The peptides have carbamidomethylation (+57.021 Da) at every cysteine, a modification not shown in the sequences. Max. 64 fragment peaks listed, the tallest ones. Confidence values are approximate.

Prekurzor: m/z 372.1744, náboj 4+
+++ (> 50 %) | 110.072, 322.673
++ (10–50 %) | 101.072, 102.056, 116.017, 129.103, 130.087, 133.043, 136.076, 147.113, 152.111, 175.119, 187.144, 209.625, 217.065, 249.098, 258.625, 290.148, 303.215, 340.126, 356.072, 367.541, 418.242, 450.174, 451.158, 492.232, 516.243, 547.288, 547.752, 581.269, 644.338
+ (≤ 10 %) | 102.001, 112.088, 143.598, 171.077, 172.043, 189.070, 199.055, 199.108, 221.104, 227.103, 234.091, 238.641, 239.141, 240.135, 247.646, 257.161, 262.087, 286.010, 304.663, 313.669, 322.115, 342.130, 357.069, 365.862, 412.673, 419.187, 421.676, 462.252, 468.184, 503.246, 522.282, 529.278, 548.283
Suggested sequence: CTLQHSDPEDRK (0.99)
PTMs: only the fixed ones
Chemical formula: C59H96N20O23S
Calculated mass: 1484.6678 Da
Precursor error: +0.5 ppm
Matched intensity: 62%
Bond coverage: 7 of 11
Stretches of unproven order: C1-T2, L3-Q4, H5-D7
Annotation:
- y5++, 322.673
- immonium H, 110.072
- y1-H2O, 129.103
- y2++, 152.111
- y4, 547.288
- y3, 418.242
- a1, 133.043
- y5, 644.338
- immonium E, 102.056
- internal HSD, 340.126
- y2, 303.215
- y1, 147.113
- immonium Q, 101.072
- y8++, 492.232
- y1-NH3, 130.087
- y9-NH3++, 547.752
- y3++, 209.625
- a2, 234.091
- b2, 262.087
- y4-H2O, 529.278
- internal PE, 227.103
- internal QHSD, 468.184
- internal PE-CO, 199.108
- b7-H2O++, 412.673
- internal DPE, 342.130
- immonium R-NH3, 112.088
- b7++, 421.676
- internal HSD-H2O, 322.115
- y5-H2O++, 313.669
- y2-NH3++, 143.598

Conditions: Sampled organism(s): Homo sapiens. Experimental condition: material: ejaculated spermatozoa. For digestion, trypsin was used. Fragmentation | HCD.